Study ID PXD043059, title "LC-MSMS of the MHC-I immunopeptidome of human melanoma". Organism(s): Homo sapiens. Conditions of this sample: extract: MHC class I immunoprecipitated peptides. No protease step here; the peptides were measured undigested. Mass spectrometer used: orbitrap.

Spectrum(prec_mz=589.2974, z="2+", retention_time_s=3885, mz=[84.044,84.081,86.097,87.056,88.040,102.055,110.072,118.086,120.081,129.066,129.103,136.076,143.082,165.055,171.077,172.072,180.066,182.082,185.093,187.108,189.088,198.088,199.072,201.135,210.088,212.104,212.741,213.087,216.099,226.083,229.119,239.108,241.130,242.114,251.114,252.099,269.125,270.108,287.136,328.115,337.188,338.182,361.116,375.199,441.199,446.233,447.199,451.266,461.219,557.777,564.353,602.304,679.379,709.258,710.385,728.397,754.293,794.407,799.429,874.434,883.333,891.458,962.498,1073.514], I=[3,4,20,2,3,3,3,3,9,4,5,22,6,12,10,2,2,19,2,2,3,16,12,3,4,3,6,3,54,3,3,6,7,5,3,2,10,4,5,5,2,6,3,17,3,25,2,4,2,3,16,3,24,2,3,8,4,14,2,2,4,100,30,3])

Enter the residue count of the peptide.
Length: 10 residues.

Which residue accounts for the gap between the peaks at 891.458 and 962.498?
The residue matching the gap of 71.040 is alanine (A), residue mass 71.037.

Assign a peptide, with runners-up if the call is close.
1) NTAPDDLIRY | very high

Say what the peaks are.
86.097 imm L/I | 87.056 a1 | 88.040 imm D | 136.076 imm Y | 182.082 y1 | 185.093 internal-PD-CO | 198.088 b2-H2O | 199.072 b2-NH3 | 213.087 internal-PD | 216.099 b2 | 229.119 internal-DL | 269.125 b3-H2O | 270.108 b3-NH3 | 287.136 b3 | 328.115 internal-PDD | 338.182 y2 | 441.199 internal-PDDL | 446.233 y7^2 | 451.266 y3 | 564.353 y4 | 679.379 y5 | 710.385 internal-PDDLIR | 794.407 y6 | 874.434 y7-NH3 | 891.458 y7 | 962.498 y8